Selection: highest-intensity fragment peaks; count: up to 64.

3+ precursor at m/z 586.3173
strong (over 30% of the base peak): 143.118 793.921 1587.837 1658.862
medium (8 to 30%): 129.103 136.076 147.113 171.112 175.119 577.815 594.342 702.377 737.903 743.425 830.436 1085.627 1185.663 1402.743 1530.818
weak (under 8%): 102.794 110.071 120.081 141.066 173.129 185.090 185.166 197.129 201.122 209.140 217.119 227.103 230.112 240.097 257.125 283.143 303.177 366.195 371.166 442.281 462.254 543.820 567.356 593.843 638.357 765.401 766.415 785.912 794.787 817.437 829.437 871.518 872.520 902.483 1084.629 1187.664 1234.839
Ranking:
* VAGGASETGGVKPMVIAGR 99%
Elemental formula: C74H129N23O24S | Monoisotopic mass: 1755.9302 Da | Backbone bonds with an ion: 9 of 18 | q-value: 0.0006 | Precursor neutral mass: 1755.930 Da | Order not shown by the fragments: G4-E7, G9-V11, P13-I16, A17-G18
Peaks accounted for: [(175.12, "y1"), (303.18, "y3"), (743.43, "y7"), (871.52, "y8"), (1084.63, "y11"), (1185.66, "y12"), (765.40, "y16++"), (793.92, "y17++"), (829.44, "y18++"), (171.11, "b2"), (143.12, "a2"), (257.13, "int. AGGA")]

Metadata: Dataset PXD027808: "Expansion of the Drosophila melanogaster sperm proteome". Source species: Drosophila melanogaster. Recorded for this sample: strain: w1118; material: sperm from seminal vesicles; time: 7 days old; medium: cornmeal medium. Proteins were digested with trypsin. Spectra from Q Exactive.